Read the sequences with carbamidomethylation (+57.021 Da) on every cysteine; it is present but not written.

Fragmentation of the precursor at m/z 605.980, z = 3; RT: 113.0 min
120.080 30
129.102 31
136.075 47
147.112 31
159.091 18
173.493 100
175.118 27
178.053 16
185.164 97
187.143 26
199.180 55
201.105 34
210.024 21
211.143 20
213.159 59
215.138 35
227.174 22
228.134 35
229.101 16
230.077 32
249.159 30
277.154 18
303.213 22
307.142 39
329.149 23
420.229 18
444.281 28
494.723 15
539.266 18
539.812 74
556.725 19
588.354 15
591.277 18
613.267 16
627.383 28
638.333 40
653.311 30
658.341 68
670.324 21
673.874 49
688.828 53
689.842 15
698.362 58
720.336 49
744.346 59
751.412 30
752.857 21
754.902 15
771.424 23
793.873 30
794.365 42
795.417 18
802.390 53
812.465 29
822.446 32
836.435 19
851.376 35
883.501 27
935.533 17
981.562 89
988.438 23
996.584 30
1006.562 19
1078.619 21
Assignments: 185.164 [a2]; 213.159 [b2]; 744.346 [y13-17(2+)]; 688.828 [y12(2+)]; 802.390 [y14(2+)]; 794.365 [y6]; 307.142 [y2]; 851.376 [y7]; 129.102 [y1-18]; 147.112 [y1]; 120.080 [imm F]; 793.873 [y14-17(2+)]; 653.311 [y11(2+)]; 988.438 [y8]; 752.857 [y13(2+)]; 420.229 [y3]; 494.723 [y8(2+)]
Match: LVVQAGLFHGNEMLCK - 99%
Mods: only the fixed ones | Monoisotopic mass: 1814.9171 Da | Observed mass: 1814.918 Da
Looks chimeric with: MPPLIPAEVDK, 2+, precursor 605.33. Ions: 229.101 [b2]; 658.341 [y6]; 771.424 [y7]; 981.562 [y9]; 1078.619 [y10]

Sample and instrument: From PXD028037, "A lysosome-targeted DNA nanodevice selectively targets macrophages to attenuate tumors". The biological material was derived from Mus musculus. The proteins were cleaved with trypsin. Acquisition: HCD on Orbitrap Fusion Lumos.